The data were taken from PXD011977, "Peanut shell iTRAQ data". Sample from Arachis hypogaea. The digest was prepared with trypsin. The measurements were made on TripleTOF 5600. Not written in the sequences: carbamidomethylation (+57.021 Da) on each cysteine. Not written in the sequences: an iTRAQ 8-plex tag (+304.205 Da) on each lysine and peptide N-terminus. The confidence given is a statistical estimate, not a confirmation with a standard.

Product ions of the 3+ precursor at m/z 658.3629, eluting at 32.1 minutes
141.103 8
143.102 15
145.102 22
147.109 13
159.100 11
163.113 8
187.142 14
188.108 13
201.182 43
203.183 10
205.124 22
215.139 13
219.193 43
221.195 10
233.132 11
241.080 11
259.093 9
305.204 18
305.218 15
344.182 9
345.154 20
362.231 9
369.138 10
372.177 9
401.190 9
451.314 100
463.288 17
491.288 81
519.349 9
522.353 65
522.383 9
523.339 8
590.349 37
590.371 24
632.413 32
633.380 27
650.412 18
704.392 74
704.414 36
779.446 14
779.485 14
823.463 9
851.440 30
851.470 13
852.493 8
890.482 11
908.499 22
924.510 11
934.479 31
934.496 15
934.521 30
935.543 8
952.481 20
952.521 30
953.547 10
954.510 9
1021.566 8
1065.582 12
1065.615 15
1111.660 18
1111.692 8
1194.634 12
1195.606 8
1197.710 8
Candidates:
1. WVNFTLEEQAK (99%)
Molecular formula: C77[13C]14H141N21[15N]2O25 | Calculated mass: 1972.0879 Da | Precursor error: -10.7 ppm | Share of listed intensity explained: 41% | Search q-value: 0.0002
Fragment ions:
344.18	internal TLE
372.18	internal LEE
451.31	y1
463.29	a1
491.29	b1
522.35	y2
590.37	b2
633.38	y3-17
650.41	y3
704.41	b3
779.45	y4
851.47	b4
890.48	y5-18
908.50	y5
934.50	b5-18
952.52	b5
1021.57	y6
1065.62	b6
1194.63	b7